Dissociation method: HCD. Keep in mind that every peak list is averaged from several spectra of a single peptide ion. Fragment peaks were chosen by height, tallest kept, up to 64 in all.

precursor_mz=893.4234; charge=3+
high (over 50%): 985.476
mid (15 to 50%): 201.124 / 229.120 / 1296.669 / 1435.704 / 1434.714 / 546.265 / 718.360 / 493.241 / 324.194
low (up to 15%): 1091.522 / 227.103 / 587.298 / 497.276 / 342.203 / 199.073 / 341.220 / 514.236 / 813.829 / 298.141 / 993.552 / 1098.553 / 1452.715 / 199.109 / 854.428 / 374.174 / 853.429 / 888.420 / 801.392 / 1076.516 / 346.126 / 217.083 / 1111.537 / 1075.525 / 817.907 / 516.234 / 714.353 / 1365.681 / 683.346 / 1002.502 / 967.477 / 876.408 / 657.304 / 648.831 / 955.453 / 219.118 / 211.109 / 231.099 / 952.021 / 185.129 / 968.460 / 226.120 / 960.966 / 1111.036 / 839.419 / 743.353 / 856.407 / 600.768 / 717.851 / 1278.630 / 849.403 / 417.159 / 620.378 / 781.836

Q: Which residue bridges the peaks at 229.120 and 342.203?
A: The spacing of 113.083 matches leucine or isoleucine (L/I), whose residue mass is 113.084.

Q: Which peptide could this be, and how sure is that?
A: EVIATEDVASLSS[Phospho]PTLPSSSLSHDR [0.98]

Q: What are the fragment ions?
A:
y4: 514.236
y6 +SL: 714.353
y7 +S: 801.392
y8 +S: 888.420
y9 +P: 985.476
y9++: 493.241
y10 +L: 1098.553
y12 +PT: 1296.669
y12++: 648.831
y18++: 960.966
b2 +EV: 229.120
b3 +I: 342.203
y9-H2O: 967.477
y9-NH3: 968.460
y12-H2O: 1278.630
y13-H3PO4: 1365.681
y13-H3PO4++: 683.346
y14-H3PO4: 1452.715
b2-H2O: 211.109
b3-H2O: 324.194
b8-H2O: 839.419
a2: 201.124
IA internal: 185.129
PT internal: 199.109
TE internal: 231.099
TED internal: 346.126
ATED internal: 417.159

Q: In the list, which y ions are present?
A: y4, y6, y7, y8, y9, y10, y12 and y18.

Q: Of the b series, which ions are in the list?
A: b2 and b3.

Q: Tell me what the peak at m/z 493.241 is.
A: m/z: 493.241 | Ion: y9++ | Description: the last 9 residues (PSSSLSHDR), charge 2+